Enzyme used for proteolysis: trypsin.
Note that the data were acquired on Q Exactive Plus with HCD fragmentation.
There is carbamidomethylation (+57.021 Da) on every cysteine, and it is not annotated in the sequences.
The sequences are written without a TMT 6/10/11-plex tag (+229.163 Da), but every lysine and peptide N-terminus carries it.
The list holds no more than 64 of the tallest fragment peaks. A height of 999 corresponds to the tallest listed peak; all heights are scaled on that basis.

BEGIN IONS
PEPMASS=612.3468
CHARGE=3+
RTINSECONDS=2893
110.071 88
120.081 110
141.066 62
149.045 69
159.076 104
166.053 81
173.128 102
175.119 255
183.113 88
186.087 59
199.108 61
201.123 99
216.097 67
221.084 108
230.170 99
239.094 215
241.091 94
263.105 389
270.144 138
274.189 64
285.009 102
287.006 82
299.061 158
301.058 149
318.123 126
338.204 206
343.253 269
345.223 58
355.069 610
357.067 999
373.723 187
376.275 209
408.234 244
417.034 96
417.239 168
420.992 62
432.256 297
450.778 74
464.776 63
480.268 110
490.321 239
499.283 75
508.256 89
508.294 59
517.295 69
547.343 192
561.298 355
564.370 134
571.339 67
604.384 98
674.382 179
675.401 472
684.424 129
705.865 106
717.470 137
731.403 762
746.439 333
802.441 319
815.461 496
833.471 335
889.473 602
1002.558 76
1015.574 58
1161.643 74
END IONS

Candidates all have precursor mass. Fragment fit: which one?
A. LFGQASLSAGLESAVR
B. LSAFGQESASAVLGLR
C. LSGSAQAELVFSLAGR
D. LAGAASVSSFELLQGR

A, sequence LFGQASLSAGLESAVR. Matched ions (b and y): 17 for A, 5 for B, 2 for C and 2 for D.

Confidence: firm, 99%
Peak assignments:
m/z 120.081: imm(F)
m/z 141.066: int. AS-H2O
m/z 159.076: int. AS
m/z 173.128: int. SL-CO
m/z 175.119: y1
m/z 183.113: int. SL-H2O
m/z 186.087: int. GQ
m/z 201.123: int. SL
m/z 216.097: int. SAG
m/z 230.170: intact tag
m/z 274.189: y2
m/z 343.253: b1
m/z 345.223: y3
m/z 432.256: y4
m/z 490.321: b2
m/z 547.343: b3
m/z 561.298: y5
m/z 674.382: y6
m/z 675.401: b4
m/z 731.403: y7
m/z 746.439: b5
m/z 802.441: y8
m/z 815.461: b6-H2O
m/z 833.471: b6
m/z 889.473: y9
m/z 1002.558: y10
m/z 1015.574: b8-H2O
m/z 1161.643: b10